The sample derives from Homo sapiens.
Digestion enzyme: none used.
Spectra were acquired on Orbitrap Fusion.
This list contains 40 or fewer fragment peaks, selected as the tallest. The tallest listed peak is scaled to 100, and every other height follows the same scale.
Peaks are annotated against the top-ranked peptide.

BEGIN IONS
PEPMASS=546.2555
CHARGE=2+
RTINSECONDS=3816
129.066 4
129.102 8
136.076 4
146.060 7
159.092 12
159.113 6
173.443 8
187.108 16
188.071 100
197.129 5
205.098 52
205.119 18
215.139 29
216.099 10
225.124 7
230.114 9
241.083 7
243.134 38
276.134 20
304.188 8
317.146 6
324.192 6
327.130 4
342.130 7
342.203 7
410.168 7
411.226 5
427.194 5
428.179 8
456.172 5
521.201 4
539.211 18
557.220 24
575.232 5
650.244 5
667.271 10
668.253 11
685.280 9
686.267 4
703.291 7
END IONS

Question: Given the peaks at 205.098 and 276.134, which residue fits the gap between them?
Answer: Here the gap is 71.036, a match for alanine (A) with its residue mass of 71.037.

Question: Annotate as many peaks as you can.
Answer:
205.10  y1
557.22  b5-18
276.13  y2
159.09  immonium W
685.28  b6-18
703.29  b6
241.08  b2-18
342.13  b3-18
317.15  internal-TNT
456.17  b4-18
575.23  b5
686.27  b6-17

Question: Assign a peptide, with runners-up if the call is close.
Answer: EETNTQIAW
Posterior probability: 0.99

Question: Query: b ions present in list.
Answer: b5 and b6.

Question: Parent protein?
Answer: Protein bicaudal C homolog 1 (BICC1, Q9H694), residues 82 to 90.